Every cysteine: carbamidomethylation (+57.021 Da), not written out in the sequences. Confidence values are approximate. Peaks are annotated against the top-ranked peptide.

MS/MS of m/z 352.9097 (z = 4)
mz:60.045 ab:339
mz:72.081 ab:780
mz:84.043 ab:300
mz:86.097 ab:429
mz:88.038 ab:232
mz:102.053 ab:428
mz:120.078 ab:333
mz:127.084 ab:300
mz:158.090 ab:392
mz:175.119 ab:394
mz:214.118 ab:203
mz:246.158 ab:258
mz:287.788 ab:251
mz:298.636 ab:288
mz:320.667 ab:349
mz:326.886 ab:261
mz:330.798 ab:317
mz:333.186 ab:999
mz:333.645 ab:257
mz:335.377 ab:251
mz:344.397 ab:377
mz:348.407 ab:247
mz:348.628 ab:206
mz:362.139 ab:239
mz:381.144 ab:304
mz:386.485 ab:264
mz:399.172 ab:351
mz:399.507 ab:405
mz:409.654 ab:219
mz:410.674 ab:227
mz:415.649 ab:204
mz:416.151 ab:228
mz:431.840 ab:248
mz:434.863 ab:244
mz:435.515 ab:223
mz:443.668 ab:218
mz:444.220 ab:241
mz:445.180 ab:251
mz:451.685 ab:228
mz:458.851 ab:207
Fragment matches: S immonium (60.045); V immonium (72.081); E-H2O immonium (84.043); L/I immonium (86.097); y1-NH3 (158.090); y1 (175.119); b2 (214.118); y2 (246.158); y3 (333.186); prec-H2O 4+ (348.407); b7 2+ (381.144); y11 3+ (399.172); y11 3+ isotope (399.507); b8-NH3 2+ (416.151); y4-H2O (444.220)
Best match: NVIHGSDSVESAR + a calcium ion in place of two protons (+37.947 Da) (site open) (about even, 40%); something unlisted (about even, 60%)
Neutral mass: 1407.610 Da

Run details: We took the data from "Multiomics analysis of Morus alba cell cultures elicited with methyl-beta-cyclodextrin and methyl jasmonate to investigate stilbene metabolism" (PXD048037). The sample material stems from Morus alba. Sample details: material: suspension culture cells; extract: total protein, phenol extraction, tryptic digest. Protein cleavage by trypsin. The fragmentation method was CID, and the measurements were made on 6550 iFunnel Q-TOF LC/MS.